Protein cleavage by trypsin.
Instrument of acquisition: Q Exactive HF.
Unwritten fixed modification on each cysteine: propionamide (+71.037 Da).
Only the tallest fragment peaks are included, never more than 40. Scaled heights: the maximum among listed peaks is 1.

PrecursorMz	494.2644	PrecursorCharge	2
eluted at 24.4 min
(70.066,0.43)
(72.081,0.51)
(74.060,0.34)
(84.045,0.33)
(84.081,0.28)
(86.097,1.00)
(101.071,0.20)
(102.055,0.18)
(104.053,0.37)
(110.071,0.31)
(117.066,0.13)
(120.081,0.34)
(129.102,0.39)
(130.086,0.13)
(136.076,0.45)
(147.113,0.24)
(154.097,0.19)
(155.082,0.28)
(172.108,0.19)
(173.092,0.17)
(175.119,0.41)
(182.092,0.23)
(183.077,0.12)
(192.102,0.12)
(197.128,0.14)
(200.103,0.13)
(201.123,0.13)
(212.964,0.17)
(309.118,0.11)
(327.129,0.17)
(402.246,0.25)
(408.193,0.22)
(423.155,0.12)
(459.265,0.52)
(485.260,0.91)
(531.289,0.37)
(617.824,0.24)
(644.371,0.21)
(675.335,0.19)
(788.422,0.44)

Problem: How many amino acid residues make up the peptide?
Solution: 9 amino acid residues.

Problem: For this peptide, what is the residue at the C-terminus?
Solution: The residue is arginine (R).

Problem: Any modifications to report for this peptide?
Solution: None.

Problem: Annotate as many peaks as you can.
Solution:
175.12: y(1) +R
402.25: y(3) +QV
531.29: y(4) +E
644.37: y(5) +L
788.42: y(7) +GS
200.10: b(2) +QA
182.09: b(2)-H2O
183.08: b(2)-NH3
327.13: b(4)-NH3
101.07: a(1)
172.11: a(2)
485.26: prec-H2O²⁺
201.12: internal-SL
72.08: V immonium
84.05: E-H2O immonium
86.10: L/I immonium
102.06: E immonium

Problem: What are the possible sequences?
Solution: QAGSLEQVR
P(correct): 99%
Lower-ranked matches: nothing close

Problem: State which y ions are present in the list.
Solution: y1, y3, y4, y5 and y7.